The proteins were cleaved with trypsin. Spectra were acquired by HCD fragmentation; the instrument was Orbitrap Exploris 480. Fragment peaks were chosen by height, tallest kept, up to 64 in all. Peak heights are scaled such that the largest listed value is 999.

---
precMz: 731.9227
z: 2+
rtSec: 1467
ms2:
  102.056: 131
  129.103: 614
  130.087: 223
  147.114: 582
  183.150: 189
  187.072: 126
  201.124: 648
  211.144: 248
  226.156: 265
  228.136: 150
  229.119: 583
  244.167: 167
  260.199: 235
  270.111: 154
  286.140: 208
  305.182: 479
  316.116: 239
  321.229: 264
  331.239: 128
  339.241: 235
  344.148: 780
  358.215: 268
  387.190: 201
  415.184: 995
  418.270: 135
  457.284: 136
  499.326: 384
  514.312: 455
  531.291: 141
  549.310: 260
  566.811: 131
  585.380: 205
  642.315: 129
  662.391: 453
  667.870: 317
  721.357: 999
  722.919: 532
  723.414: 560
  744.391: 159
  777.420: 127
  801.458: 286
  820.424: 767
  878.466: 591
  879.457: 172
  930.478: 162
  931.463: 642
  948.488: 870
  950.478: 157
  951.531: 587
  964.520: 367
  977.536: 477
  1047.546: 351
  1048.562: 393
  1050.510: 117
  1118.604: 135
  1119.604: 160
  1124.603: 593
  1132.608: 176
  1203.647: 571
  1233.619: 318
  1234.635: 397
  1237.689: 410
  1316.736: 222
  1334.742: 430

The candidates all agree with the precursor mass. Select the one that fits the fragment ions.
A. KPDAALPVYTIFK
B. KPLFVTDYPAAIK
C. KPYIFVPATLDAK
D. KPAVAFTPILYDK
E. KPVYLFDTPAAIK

B.

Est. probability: 99%
What each peak is: 147.114 = y1 | 260.199 = y2 | 331.239 = y3 | 499.326 = y5 | 662.391 = y6 | 777.420 = y7 | 878.466 = y8 | 977.536 = y9 | 1124.603 = y10 | 1237.689 = y11 | 1334.742 = y12 | 667.870 = y12^2 | 226.156 = b2 | 339.241 = b3 | 585.380 = b5 | 801.458 = b7 | 964.520 = b8 | 531.291 = b9^2 | 1132.608 = b10 | 566.811 = b10^2 | 1203.647 = b11 | 1316.736 = b12 | 129.103 = y1-H2O | 130.087 = y1-NH3 | 321.229 = b3-H2O | 722.919 = p-H2O^2 | 723.414 = p-NH3^2 | 358.215 = PLF internal | 457.284 = PLFV internal
Probable co-eluting peptide: VEDAVQVGDMISAK (2+), giving 229.119 = b2 | 305.182 = y3 | 344.148 = b3 | 415.184 = b4 | 418.270 = y4 | 549.310 = y5 | 642.315 = b6 | 721.357 = y7 | 820.424 = y8 | 948.488 = y9 | 1233.619 = y12